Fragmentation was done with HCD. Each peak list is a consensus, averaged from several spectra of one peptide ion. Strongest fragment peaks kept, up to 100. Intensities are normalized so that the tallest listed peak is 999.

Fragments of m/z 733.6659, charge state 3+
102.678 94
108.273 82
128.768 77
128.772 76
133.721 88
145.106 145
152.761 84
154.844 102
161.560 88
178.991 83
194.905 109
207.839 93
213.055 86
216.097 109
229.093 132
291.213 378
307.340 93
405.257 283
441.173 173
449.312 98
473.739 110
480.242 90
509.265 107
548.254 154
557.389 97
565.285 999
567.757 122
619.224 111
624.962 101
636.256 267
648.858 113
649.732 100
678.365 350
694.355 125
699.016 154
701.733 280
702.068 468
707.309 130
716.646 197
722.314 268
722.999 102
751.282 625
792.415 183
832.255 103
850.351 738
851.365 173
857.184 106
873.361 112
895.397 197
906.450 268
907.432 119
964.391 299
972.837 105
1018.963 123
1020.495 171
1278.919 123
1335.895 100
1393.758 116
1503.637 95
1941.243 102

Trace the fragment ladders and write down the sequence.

Precursor (3+) at m/z 733.6659: neutral mass 2197.976 Da.

y series | from C-terminus | start H2O + H+ (19.018):
y1 291.213: +272.195 = K(+144.10)
y2 405.257: +114.044 = N
y ion 565.285: +160.028 = a gap consistent with C + G
y ion 678.365: +113.080 = L/I
y ion 792.415: +114.050 = N
y ion 906.450: +114.035 = N
y ion 1020.495: +114.045 = N
How far from the last y ion to MH+? 1178.49 = an unread stretch

Take a proton (1.007) as the start and read the b series from the N-terminus:
b ion 636.256: +635.249 = an unread stretch
b ion 751.282: +115.026 = D
b ion 850.351: +99.069 = V
b ion 964.391: +114.040 = N

Across the two ladders, b 964.391 to the complement of y 1020.495: 215.10 = a gap consistent with N + T, or Q + S

So far the sequence reads [gap 635.249]DVN[gap 215.10]NNNL[gap 160.028]NK(+144.10), with masses in place of the unread parts. Any L could be I.

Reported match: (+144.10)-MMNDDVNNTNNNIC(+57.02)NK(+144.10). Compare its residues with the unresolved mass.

- (+144.10)-MMND: calculated 635.253, observed 635.249
- NT: calculated 215.091, observed 215.10
- C(+57.02): calculated 160.031, observed 160.028
Peptide mass: 2197.976 Da (calculated).

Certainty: very high
Peak identities: 291.213 y1 +K(+144.10) | 405.257 y2 +N | 565.285 y3 +C(+57.02) | 678.365 y4 +I | 792.415 y5 +N | 906.450 y6 +N | 1020.495 y7 +N | 636.256 b4 | 751.282 b5 +D | 850.351 b6 +V | 964.391 b7 +N | 548.254 y3-NH3 | 619.224 b4-NH3 | 216.097 internal-NT | 229.093 internal-NN | 145.106 intact tag | 851.365 b6 isotope